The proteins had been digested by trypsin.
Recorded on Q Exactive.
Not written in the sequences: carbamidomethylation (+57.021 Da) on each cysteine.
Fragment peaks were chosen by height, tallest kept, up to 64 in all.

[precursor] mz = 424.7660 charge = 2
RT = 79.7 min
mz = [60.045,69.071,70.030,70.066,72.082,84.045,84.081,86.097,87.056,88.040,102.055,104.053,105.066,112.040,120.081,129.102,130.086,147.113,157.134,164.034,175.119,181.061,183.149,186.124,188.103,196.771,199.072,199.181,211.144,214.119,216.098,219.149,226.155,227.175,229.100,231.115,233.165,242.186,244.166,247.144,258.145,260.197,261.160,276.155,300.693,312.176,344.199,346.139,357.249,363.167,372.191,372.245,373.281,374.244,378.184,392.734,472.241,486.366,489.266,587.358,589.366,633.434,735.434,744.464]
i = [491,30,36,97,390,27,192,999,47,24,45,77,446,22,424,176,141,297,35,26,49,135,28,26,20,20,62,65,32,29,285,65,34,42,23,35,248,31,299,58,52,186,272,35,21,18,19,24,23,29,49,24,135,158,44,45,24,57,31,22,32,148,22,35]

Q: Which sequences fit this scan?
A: SQFLLLK
Estimated confidence: 99%
Alternative assignments: -

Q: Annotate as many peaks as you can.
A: 60.045 -> a1 | 84.045 -> Imm-Q-NH3 | 84.081 -> Imm-K-NH3 | 86.097 -> Imm-L/I | 120.081 -> Imm-F | 129.102 -> y1-H2O | 130.086 -> y1-NH3 | 147.113 -> y1 | 188.103 -> a2 | 199.072 -> b2-NH3 | 199.181 -> int. LL-CO | 216.098 -> b2 | 227.175 -> int. LL | 233.165 -> int. FL-CO | 242.186 -> y2-H2O | 260.197 -> y2 | 261.160 -> int. FL | 346.139 -> b3-NH3 | 363.167 -> b3 | 373.281 -> y3 | 374.244 -> int. FLL | 486.366 -> y4 | 633.434 -> y5 | 744.464 -> y6-NH3

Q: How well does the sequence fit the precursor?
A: The theoretical m/z is 424.7656, which gives an error of +0.8 ppm.